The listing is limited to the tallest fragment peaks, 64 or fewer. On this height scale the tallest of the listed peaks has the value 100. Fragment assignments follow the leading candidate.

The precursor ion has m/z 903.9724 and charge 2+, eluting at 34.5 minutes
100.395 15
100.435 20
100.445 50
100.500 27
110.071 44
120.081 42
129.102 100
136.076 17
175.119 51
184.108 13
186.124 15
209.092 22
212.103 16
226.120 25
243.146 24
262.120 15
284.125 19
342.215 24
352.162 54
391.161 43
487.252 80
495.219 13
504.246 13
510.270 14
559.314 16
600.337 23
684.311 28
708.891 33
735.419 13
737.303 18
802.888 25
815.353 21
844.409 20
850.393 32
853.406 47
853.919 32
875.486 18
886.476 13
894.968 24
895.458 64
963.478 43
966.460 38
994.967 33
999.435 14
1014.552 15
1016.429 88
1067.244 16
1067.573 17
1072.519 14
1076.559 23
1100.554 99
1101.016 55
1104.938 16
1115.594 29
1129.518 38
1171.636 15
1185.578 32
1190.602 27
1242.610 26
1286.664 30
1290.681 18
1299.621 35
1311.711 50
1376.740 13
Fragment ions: 175.119 -> y(1) | 735.419 -> y(6) | 559.314 -> y(9)(2+) | 708.891 -> y(11)(2+) | 262.120 -> b(2) | 391.161 -> b(3) | 504.246 -> b(4) | 1072.519 -> b(8) | 1242.610 -> b(10) | 1286.664 -> y(10)-17 | 894.968 -> precursor-18(2+) | 895.458 -> precursor-17(2+) | 120.081 -> Imm-F | 136.076 -> Imm-Y
Best candidate: FNEIWPRELGYINR
ID confidence: 0.99
Next best: none
Modified residues: none
Calculated monoisotopic mass: 1805.9213 Da
Precursor mass error: +4.9 ppm
Bonds covered: 7 of 13
Protein match: DNA-directed RNA polymerase subunit beta' (rpoC, B2UQY1)
Species: Akkermansia muciniphila

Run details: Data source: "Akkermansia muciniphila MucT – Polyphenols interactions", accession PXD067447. Species of origin: Akkermansia muciniphila ATCC BAA-835. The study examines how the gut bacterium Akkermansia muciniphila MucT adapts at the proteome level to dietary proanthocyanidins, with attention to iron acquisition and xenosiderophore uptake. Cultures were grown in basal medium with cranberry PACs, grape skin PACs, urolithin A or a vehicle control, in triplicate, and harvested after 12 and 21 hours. Conditions of this sample: strain: MucT (ATCC BAA-835); material: cells; medium: basal medium; treatment: vehicle control; time: 12 h. Enzyme: trypsin. Tandem mass spectra were obtained on Orbitrap Exploris 480 by means of HCD fragmentation.